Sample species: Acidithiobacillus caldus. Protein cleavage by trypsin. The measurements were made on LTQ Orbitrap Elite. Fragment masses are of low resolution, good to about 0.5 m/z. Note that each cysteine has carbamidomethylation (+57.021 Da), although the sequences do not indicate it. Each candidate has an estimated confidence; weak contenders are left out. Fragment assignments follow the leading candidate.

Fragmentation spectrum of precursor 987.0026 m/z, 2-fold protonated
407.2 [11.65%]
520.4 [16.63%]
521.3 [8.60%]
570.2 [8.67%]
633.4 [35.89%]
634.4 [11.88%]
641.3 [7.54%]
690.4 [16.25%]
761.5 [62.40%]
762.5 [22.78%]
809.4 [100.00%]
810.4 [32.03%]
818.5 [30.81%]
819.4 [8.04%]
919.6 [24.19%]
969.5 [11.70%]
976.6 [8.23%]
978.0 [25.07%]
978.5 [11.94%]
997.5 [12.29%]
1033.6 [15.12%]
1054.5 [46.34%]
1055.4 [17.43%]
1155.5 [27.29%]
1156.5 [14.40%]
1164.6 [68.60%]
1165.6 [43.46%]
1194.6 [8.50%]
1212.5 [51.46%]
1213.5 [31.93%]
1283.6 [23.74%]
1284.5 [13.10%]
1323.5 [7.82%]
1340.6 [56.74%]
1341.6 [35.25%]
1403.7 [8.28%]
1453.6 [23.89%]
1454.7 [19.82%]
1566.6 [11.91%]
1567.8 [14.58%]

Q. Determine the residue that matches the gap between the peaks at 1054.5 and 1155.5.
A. The gap equals 101.0 and corresponds to threonine (T), which has a residue mass of 101.0.

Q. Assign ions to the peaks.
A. y4 570.2; y5 +A 641.3; y7 +PA 809.4; y9 +GM 997.5; y10 +G 1054.5; y11 +T 1155.5; y12 +G 1212.5; y13 +A 1283.6; y14 +G 1340.6; y15 +L 1453.6; y16 +I 1566.6; b5 520.4; b6 +L 633.4; b7 +G 690.4; b8 +A 761.5; b9 +G 818.5; b10 +T 919.6; b11 +G 976.6; b12 +G 1033.6; b13 +M 1164.6; b16 +PAA 1403.7; y12-H2O 1194.6; y14-NH3 1323.5; y3 or b4 407.2; precursor-H2O++ 978.0; b6 isotope 634.4; b8 isotope 762.5; y7 isotope 810.4; b9 isotope 819.4; y10 isotope 1055.4; y11 isotope 1156.5; b13 isotope 1165.6; y12 isotope 1213.5; y13 isotope 1284.5; y14 isotope 1341.6; y15 isotope 1454.7

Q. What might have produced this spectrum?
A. AHVVILGAGTGGMPAAYEMK
Match confidence: 99%

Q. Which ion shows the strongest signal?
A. The peak at m/z 809.4 comes from y7, that is, the last 7 residues (PAAYEMK), charge 1+.

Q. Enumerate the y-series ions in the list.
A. y4, y5, y7, y9, y10, y11, y12, y13, y14, y15 and y16.